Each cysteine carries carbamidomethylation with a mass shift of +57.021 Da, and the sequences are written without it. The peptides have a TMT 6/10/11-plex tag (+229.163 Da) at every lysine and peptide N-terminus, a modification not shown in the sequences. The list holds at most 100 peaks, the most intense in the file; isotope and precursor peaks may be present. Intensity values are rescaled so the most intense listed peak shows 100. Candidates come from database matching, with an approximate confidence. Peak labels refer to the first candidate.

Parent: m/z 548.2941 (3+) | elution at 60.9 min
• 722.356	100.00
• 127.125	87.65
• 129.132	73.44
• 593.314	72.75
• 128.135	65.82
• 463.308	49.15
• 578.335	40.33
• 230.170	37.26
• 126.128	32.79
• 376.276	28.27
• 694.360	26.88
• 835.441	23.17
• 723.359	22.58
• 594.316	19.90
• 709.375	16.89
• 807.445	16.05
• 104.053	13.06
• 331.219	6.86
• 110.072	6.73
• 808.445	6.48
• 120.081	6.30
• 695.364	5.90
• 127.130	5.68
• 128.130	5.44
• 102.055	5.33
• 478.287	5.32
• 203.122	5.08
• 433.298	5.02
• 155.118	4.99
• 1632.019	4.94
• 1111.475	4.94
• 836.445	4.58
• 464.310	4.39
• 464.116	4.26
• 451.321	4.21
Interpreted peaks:
376.276: y1 +K
463.308: y2 +S
578.335: y3 +D
709.375: y4 +M
331.219: b1 +T
478.287: b2 +F
593.314: b3 +D
722.356: b4 +E
835.441: b5 +I
694.360: a4
807.445: a5
102.055: E immonium
104.053: M immonium
120.081: F immonium
230.170: intact tag
126.128: reporter ion
127.125: reporter ion
127.130: reporter ion
128.130: reporter ion
128.135: reporter ion
129.132: reporter ion
464.310: y2+i
594.316: b3+i
695.364: a4+i
723.359: b4+i
808.445: a5+i
836.445: b5+i
Sequences that fit:
#1 TFDEIVMDSK - almost certain
Modified residues: only the fixed ones
Precursor error: -5.2 ppm
Share of listed intensity explained: 95%
Backbone bonds with an ion: 9 of 9
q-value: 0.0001
Source protein: Protein disulfide-isomerase A4 (pdia4, Q1ECX9)
Precursor neutral mass: 1641.860 Da
Stretches of unproven order: none

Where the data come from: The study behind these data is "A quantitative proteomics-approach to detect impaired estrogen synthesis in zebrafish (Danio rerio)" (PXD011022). Species of origin: Danio rerio. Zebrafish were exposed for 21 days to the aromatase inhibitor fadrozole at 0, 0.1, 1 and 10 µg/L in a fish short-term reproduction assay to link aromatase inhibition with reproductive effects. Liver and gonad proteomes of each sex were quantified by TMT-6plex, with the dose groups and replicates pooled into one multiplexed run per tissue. Sample details: material: liver; time: 21 days exposure. Digested with trypsin. Spectra were acquired on Q Exactive.